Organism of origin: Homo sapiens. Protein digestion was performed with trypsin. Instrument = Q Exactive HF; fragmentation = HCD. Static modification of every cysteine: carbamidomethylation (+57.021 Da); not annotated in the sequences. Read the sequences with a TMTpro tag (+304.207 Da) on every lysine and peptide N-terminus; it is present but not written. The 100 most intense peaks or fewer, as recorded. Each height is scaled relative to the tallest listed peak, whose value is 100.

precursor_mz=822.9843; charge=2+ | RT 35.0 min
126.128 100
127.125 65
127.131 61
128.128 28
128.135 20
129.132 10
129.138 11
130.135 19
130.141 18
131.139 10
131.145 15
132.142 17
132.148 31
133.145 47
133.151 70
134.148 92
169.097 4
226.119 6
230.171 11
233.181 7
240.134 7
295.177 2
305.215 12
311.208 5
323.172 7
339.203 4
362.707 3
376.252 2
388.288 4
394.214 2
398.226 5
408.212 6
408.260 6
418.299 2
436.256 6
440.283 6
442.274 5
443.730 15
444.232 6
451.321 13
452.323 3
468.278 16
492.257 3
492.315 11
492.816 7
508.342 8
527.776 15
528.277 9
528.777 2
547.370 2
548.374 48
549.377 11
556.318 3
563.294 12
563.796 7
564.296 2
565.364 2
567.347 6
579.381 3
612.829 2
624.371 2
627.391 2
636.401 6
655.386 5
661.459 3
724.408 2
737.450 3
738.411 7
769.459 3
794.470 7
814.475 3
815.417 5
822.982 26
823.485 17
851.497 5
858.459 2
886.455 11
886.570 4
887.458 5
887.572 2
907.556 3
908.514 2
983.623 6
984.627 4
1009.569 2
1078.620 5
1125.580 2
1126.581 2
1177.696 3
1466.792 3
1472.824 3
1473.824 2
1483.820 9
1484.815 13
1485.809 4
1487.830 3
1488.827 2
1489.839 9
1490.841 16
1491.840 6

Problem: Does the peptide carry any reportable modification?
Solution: Modifications to report: none.

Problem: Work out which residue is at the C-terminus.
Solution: Lysine (K)

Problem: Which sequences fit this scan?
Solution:
1. YVGNLGTGAGK (confidence 99%)

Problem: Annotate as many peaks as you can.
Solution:
- 126.13: tag reporter
- 127.13: tag reporter
- 127.13: tag reporter
- 128.13: tag reporter
- 128.14: tag reporter
- 129.13: tag reporter
- 129.14: tag reporter
- 130.14: tag reporter
- 130.14: tag reporter
- 131.14: tag reporter
- 131.15: tag reporter
- 132.14: tag reporter
- 132.15: tag reporter
- 133.15: tag reporter
- 133.15: tag reporter
- 134.15: tag reporter
- 305.22: tag ion
- 440.28: a1
- 451.32: y1
- 452.32: y1 iso1
- 468.28: b1
- 508.34: y2
- 567.35: b2
- 579.38: y3
- 624.37: b3
- 636.40: y4
- 737.45: y5
- 738.41: b4
- 794.47: y6
- 814.48: prec-NH3++
- 822.98: prec++
- 823.49: prec++ iso1
- 851.50: b5
- 907.56: y7
- 908.51: b6
- 1009.57: b7
- 1078.62: y9
- 1177.70: y10

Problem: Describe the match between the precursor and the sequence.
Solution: Since the calculated m/z is 822.9819, the error works out to +2.9 ppm.

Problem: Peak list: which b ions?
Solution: b1, b2, b3, b4, b5, b6 and b7.

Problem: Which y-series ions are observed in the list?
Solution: y1, y2, y3, y4, y5, y6, y7, y9 and y10.